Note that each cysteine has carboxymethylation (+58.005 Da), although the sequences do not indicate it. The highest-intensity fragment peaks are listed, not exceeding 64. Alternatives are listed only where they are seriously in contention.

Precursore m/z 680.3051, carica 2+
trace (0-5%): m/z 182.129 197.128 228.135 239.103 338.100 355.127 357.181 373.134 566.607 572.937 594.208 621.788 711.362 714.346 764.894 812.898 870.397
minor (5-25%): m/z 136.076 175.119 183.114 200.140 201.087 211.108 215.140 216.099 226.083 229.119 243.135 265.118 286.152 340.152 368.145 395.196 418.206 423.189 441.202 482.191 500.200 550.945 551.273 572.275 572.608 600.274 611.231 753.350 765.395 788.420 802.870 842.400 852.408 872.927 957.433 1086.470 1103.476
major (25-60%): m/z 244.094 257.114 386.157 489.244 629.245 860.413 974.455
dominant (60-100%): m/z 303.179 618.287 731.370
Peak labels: 175.119 = y1 +R, 303.179 = y2 +Q, 418.206 = y3 +D, 489.244 = y4 +A, 618.287 = y5 +E, 731.370 = y6 +L, 860.413 = y7 +E, 974.455 = y8 +N, 257.114 = b2 +[Formyl]-DL, 386.157 = b3 +E, 500.200 = b4 +N, 629.245 = b5 +E, 286.152 = y2-NH3, 600.274 = y5-H2O, 714.346 = y6-NH3, 357.181 = y6-H2O++, 842.400 = y7-H2O, 957.433 = y8-NH3, 1086.470 = y9-NH3, 239.103 = b2-H2O, 368.145 = b3-H2O, 482.191 = b4-H2O, 611.231 = b5-H2O, 229.119 = a2, 201.087 = EA internal, 215.140 = LE-CO internal, 216.099 = EN-CO internal, 226.083 = EN-H2O internal, 243.135 = LE internal, 244.094 = EN internal, 355.127 = ENE-H2O internal, 373.134 = ENE internal
Matches:
  [Formyl]-DLENELEADQR	85%
Modifications: formylation on the N-terminus | Chemical formula: C54H86N16O25 | Share of listed intensity explained: 78% | Protein match: Paramyosin (MEDL_24660, A0A8S3RM96) | Protein positions: 748-758 | Taxon: Mytilus edulis | Order not shown by the fragments: D1-L2

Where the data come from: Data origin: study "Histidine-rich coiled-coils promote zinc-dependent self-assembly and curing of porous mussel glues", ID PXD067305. Organism of origin: Mytilus edulis. Protease used: trypsin. Data acquired on Orbitrap Fusion.